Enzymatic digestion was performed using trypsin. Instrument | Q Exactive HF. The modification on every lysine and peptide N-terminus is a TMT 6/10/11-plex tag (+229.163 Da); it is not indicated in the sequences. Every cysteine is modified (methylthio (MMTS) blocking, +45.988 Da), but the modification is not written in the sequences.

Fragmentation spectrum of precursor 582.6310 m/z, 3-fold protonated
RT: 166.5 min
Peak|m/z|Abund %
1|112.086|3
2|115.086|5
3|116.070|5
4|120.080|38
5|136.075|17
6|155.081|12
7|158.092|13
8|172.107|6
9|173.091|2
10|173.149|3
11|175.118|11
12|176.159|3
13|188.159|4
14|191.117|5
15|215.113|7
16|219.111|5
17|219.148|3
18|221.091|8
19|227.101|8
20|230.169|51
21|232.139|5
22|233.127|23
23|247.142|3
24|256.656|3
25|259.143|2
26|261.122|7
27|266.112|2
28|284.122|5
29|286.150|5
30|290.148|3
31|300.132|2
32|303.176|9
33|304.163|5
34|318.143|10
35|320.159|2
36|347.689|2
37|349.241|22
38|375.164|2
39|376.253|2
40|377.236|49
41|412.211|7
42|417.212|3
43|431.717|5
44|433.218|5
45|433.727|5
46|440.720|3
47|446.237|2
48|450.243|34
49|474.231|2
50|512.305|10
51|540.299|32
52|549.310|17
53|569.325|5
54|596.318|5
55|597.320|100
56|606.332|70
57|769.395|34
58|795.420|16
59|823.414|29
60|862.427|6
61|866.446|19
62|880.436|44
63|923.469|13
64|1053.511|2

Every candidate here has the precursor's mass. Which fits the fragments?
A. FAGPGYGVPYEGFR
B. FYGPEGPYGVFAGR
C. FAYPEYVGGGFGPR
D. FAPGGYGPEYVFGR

Candidate B: FYGPEGPYGVFAGR. Matched b and y ions per candidate: 2 for A, 15 for B, 2 for C and 3 for D.

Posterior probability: 99%
Assigned peaks:
112.086  imm(R-NH3)
120.080  imm(F)
136.075  imm(Y)
155.081  int. GP
158.092  y1-NH3
175.118  y1
191.117  int. FA-CO
215.113  y2-NH3
219.111  int. FA
219.148  int. VF-CO
221.091  int. YG
227.101  int. PE
230.169  tag ion
232.139  y2
233.127  int. PY-CO
247.142  int. VF
261.122  int. PY
266.112  int. GPE-H2O
284.122  int. GPE
286.150  y3-NH3
303.176  y3
304.163  int. GVF
318.143  int. YGP
320.159  int. YGV
349.241  a1
375.164  int. GPYG
377.236  b1
417.212  int. PYGV
433.218  y4-NH3
433.727  y8^2
450.243  y4
512.305  a2
540.299  b2
549.310  y5
569.325  a3
597.320  b3
606.332  y6
769.395  y7
795.420  a5
823.414  b5
862.427  b6-H2O
866.446  y8
880.436  b6
923.469  y9